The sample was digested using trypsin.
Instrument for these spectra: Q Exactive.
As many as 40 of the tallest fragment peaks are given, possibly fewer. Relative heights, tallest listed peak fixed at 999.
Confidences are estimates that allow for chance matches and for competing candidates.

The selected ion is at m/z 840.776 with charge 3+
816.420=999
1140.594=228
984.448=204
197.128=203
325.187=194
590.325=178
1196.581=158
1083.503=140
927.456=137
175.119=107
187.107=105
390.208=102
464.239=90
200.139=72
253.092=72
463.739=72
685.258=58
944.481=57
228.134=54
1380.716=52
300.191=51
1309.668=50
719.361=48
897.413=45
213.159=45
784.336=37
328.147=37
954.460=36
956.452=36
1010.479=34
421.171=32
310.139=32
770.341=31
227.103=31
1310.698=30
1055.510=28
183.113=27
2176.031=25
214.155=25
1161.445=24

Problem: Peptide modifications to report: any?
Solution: No modification to report.

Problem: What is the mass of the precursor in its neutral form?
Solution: 2519.306 Da, which is the difference m/z − 1.00728 multiplied by 3.

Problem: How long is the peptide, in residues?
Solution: Its length is 23 residues.

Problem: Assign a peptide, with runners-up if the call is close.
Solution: SVIVMDSDHVILAPVQPETVSQR
Assignment confidence: 99%

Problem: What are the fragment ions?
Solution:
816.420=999 y7
1140.594=228 y10
984.448=204 b9
197.128=203 int. PV
325.187=194 int. PVQ
590.325=178 y5
1196.581=158 b11
1083.503=140 b10
927.456=137 y8-NH3
175.119=107 y1
187.107=105 b2
390.208=102 y3
464.239=90 n/a
200.139=72 int. VQ-CO
253.092=72 int. DH
463.739=72 y8-H2O^2+
685.258=58 n/a
944.481=57 y8
228.134=54 int. VQ
1380.716=52 b13
300.191=51 b3
1309.668=50 b12
719.361=48 y6
897.413=45 n/a
213.159=45 int. VI
784.336=37 n/a
328.147=37 int. PET
954.460=36 n/a
956.452=36 a9
1010.479=34 n/a
421.171=32 n/a
310.139=32 int. PET-H2O
770.341=31 n/a
227.103=31 int. PE
1310.698=30 n/a
1055.510=28 a10
183.113=27 n/a
2176.031=25 n/a
214.155=25 n/a
1161.445=24 n/a

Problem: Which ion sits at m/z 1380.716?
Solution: That peak, m/z 1380.716, is b13: the first 13 residues (SVIVMDSDHVILA), charge 1+.

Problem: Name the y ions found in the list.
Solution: y1, y3, y5, y6, y7, y8 and y10.

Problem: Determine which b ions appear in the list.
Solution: b2, b3, b9, b10, b11, b12 and b13.